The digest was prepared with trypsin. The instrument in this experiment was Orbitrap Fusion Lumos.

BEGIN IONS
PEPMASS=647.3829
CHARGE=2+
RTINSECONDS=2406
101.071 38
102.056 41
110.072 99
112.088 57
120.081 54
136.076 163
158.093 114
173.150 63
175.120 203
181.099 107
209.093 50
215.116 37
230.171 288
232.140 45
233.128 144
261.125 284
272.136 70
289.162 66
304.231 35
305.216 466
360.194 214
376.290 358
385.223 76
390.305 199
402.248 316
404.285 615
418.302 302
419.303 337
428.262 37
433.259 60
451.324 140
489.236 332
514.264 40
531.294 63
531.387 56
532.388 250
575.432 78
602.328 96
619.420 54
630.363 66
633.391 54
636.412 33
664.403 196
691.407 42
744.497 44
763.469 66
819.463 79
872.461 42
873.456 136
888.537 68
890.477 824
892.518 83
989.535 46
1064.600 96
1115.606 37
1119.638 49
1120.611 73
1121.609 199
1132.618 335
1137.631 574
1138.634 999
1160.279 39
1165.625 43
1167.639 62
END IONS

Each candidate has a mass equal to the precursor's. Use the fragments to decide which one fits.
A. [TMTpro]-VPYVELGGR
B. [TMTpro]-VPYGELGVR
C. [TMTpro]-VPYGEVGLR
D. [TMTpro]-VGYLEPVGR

Pick A, [TMTpro]-VPYVELGGR. Matched b and y fragment ions: 12 for A, 6 for B, 6 for C and 6 for D.

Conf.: very strong, 99%
Ions assigned: [(102.056, "imm E"), (112.088, "imm R-NH3"), (136.076, "imm Y"), (158.093, "y1-NH3"), (175.120, "y1"), (215.116, "y2-NH3"), (232.140, "y2"), (272.136, "y3-NH3"), (289.162, "y3"), (305.216, "intact tag"), (360.194, "int. PYV"), (376.290, "a1"), (385.223, "y4-NH3"), (402.248, "y4"), (404.285, "b1"), (489.236, "int. PYVE"), (514.264, "y5-NH3"), (531.294, "y5"), (630.363, "y6"), (636.412, "a3"), (664.403, "b3"), (763.469, "b4"), (872.461, "y8-H2O"), (873.456, "y8-NH3"), (890.477, "y8"), (892.518, "b5"), (1119.638, "b8")]